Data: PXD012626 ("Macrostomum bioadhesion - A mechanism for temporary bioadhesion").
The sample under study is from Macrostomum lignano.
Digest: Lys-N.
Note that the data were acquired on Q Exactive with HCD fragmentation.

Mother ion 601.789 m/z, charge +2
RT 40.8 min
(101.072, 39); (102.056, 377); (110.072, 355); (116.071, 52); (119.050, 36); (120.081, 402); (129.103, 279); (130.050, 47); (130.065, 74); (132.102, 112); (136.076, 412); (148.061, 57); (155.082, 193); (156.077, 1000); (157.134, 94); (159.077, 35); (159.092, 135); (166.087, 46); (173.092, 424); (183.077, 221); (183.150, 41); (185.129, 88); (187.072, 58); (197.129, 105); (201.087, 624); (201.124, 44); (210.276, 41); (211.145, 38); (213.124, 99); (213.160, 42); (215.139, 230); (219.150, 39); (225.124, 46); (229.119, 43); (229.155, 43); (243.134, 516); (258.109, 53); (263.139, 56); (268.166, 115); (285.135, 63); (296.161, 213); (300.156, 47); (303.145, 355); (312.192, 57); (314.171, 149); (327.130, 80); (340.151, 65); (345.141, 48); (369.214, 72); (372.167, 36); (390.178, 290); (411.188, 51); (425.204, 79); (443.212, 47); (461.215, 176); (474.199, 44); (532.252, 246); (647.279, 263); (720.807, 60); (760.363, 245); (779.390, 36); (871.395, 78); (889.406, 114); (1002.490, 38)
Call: EALELDAASFH
How sure: 99%
Mods: none; Molecular formula: C53H79N13O19; Explained intensity: 73%; Cleavages seen: 9 of 10; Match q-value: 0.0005
Peaks accounted for:
a1 102.056
H immonium 110.072
F immonium 120.081
y1 156.077
int(AL-CO) 157.134
int(AS) 159.077
a2 173.092
b2-H2O 183.077
int(AL) 185.129
int(DA) 187.072
b2 201.087
int(LD-CO) 201.124
int(LE-CO) 215.139
int(LE-H2O) 225.124
int(LD) 229.119
int(LE) 243.134
int(DAA) 258.109
y2-H2O 285.135
b3-H2O 296.161
int(LDA) 300.156
y2 303.145
b3 314.171
int(DAAS) 345.141
y3-H2O 372.167
y3 390.178
b4-H2O 425.204
b4 443.212
y4 461.215
y5 532.252
y6 647.279
y7 760.363
y8-H2O 871.395
y8 889.406
y9 1002.490